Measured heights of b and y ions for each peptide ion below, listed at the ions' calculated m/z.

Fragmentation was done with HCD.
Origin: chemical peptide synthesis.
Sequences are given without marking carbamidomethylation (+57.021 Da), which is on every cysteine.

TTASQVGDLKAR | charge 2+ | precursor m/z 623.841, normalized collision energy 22
175.119; 78 = y1,
203.103; 181 = b2,
246.156; 135 = y2,
274.140; 90 = b3,
361.172; 103 = b4,
374.251; 64 = y3,
487.275; 283 = y9^2,
487.335; 260 = y4,
489.230; 183 = b5,
522.793; 888 = y10^2,
573.317; 197 = y11^2,
588.299; 262 = b6,
659.383; 999 = y6,
758.452; 550 = y7,
760.347; 184 = b8,
886.510; 210 = y8,
973.543; 313 = y9,
1044.580; 344 = y10,
1072.563; 76 = b11

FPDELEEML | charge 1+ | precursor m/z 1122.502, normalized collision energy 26
489.198; 298 = b4,
602.282; 510 = b5,
731.325; 693 = b6,
860.367; 999 = b7,
991.408; 781 = b8

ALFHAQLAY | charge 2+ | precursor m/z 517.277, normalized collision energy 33
182.081; 975 = y1,
185.128; 105 = b2,
253.118; 258 = y2,
334.679; 87 = b6^2,
391.221; 25 = b7^2,
469.256; 160 = b4,
540.293; 289 = b5,
668.352; 999 = b6,
781.436; 723 = b7,
849.425; 15 = y7,
852.473; 233 = b8

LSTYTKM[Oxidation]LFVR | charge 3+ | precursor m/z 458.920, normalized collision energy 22
175.119; 16 = y1,
201.123; 174 = b2,
274.187; 20 = y2,
302.171; 4 = b3,
341.191; 11 = y5^2,
347.692; 2 = b6^2,
421.256; 38 = y3,
455.763; 110 = y7^2,
477.752; 4 = b8^2,
534.340; 31 = y4,
537.294; 203 = y8^2,
551.286; 2 = b9^2,
566.282; 8 = b5,
587.818; 971 = y9^2,
631.334; 999 = y10^2,
681.375; 29 = y5,
694.377; 6 = b6,
809.470; 9 = y6,
841.412; 7 = b7,
910.518; 16 = y7,
954.496; 3 = b8

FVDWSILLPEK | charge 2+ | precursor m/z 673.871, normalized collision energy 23
147.113; 44 = y1,
247.144; 553 = b2,
276.155; 20 = y2,
362.171; 382 = b3,
373.208; 843 = y3,
486.292; 375 = y4,
493.289; 16 = y8^2,
548.250; 94 = b4,
550.803; 12 = y9^2,
599.376; 207 = y5,
635.282; 64 = b5,
712.460; 167 = y6,
748.366; 61 = b6,
799.492; 475 = y7,
861.451; 114 = b7,
974.535; 89 = b8,
985.572; 223 = y8,
1071.587; 3 = b9,
1100.599; 999 = y9,
1199.667; 54 = y10

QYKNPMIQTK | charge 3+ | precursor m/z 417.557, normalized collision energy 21
147.113; 62 = y1,
245.155; 38 = y4^2,
248.160; 90 = y2,
316.164; 54 = b5^2,
359.202; 434 = y6^2,
376.219; 120 = y3,
381.684; 19 = b6^2,
480.271; 52 = y8^2,
489.303; 999 = y4,
534.267; 83 = b4,
561.802; 43 = y9^2,
620.344; 99 = y5,
717.396; 102 = y6,
762.360; 57 = b6,
831.439; 16 = y7

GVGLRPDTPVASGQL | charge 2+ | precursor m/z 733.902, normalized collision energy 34
132.102; 89 = y1,
157.097; 86 = b2,
214.119; 85 = b3,
260.160; 197 = y2,
317.182; 107 = y3,
327.203; 49 = b4,
398.719; 45 = b8^2,
404.214; 56 = y4,
447.246; 449 = b9^2,
475.251; 74 = y5,
483.304; 383 = b5,
496.780; 170 = b10^2,
532.298; 150 = b11^2,
575.814; 55 = b12^2,
580.357; 14 = b6,
604.325; 19 = b13^2,
671.372; 77 = y7,
695.383; 932 = b7,
796.431; 816 = b8,
893.484; 81 = b9,
992.552; 999 = b10,
1063.589; 963 = b11,
1140.601; 37 = y11,
1150.621; 310 = b12,
1207.643; 439 = b13,
1310.706; 34 = y13,
1335.702; 49 = b14

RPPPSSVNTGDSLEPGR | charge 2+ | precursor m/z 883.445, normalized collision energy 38
175.119; 219 = y1,
254.161; 95 = b2,
329.193; 999 = y3,
535.299; 19 = b5,
622.331; 24 = b6,
658.352; 655 = y6,
721.399; 37 = b7,
756.868; 251 = y15^2,
805.394; 132 = y16^2,
830.400; 36 = y8,
835.442; 26 = b8,
931.448; 28 = y9,
993.511; 31 = b10,
1045.491; 71 = y10,
1108.538; 407 = b11,
1195.570; 41 = b12,
1231.591; 24 = y12,
1415.676; 115 = y14,
1437.697; 210 = b14,
1512.729; 94 = y15,
1609.782; 92 = y16

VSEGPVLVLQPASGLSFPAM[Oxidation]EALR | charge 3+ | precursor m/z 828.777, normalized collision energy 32
175.119; 161 = y1,
187.108; 79 = b2,
288.203; 47 = y2,
316.150; 14 = b3,
359.240; 63 = y3,
373.172; 39 = b4,
402.208; 395 = y7^2,
470.225; 55 = b5,
475.742; 70 = y8^2,
488.283; 57 = y4,
569.293; 88 = b6,
635.318; 78 = y5,
682.377; 250 = b7,
706.355; 106 = y6,
731.872; 167 = y14^2,
781.445; 202 = b8,
803.408; 999 = y7,
894.529; 77 = b9,
950.476; 276 = y8,
1022.588; 212 = b10,
1037.508; 478 = y9,
1150.593; 38 = y10,
1207.614; 82 = y11,
1294.646; 140 = y12,
1334.731; 50 = b14,
1365.683; 29 = y13,
1462.736; 115 = y14

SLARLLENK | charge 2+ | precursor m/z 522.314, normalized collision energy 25
147.113; 259 = y1,
201.123; 168 = b2,
261.156; 917 = y2,
272.160; 18 = b3,
390.198; 99 = y3,
422.256; 73 = y7^2,
428.262; 65 = b4,
449.261; 14 = b8^2,
478.798; 32 = y8^2,
503.282; 57 = y4,
541.346; 73 = b5,
616.366; 31 = y5,
654.430; 306 = b6,
772.468; 17 = y6,
783.472; 999 = b7,
843.505; 125 = y7,
897.515; 320 = b8